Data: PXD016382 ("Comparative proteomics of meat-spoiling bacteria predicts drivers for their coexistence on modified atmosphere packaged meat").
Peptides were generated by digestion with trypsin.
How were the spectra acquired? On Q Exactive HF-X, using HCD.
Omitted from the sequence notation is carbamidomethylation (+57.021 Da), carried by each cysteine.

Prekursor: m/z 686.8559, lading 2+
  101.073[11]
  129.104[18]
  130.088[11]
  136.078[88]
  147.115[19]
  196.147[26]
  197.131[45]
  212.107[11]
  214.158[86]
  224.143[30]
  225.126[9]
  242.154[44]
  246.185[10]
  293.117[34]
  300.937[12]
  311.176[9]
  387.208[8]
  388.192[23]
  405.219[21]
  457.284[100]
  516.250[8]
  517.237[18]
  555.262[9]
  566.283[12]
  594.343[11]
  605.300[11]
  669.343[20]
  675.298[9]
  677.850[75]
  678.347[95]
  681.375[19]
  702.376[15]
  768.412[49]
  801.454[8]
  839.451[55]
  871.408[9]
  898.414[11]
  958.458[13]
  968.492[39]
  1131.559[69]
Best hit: QLYEASSHPNVK (firm, 99%)
Theoretical neutral mass: 1371.6783 Da
Mass error: +13.8 ppm
Share of listed intensity explained: 87%
Bond coverage: 9 of 11
Observed mass: 1371.697 Da
Annotated peaks:
101.073	a1
129.104	y1-H2O
130.088	y1-NH3
136.078	imm. Y
147.115	y1
212.107	internal-PN
214.158	a2
224.143	b2-H2O
225.126	b2-NH3
242.154	b2
246.185	y2
293.117	internal-YE
311.176	internal-PNV
387.208	b3-H2O
388.192	b3-NH3
405.219	b3
457.284	y4
516.250	b4-H2O
517.237	b4-NH3
555.262	b10-H2O^2
566.283	y10^2
594.343	y5
605.300	b5
677.850	precursor-H2O^2
678.347	precursor-NH3^2
681.375	y6
768.412	y7
839.451	y8
898.414	b8-H2O
968.492	y9
1131.559	y10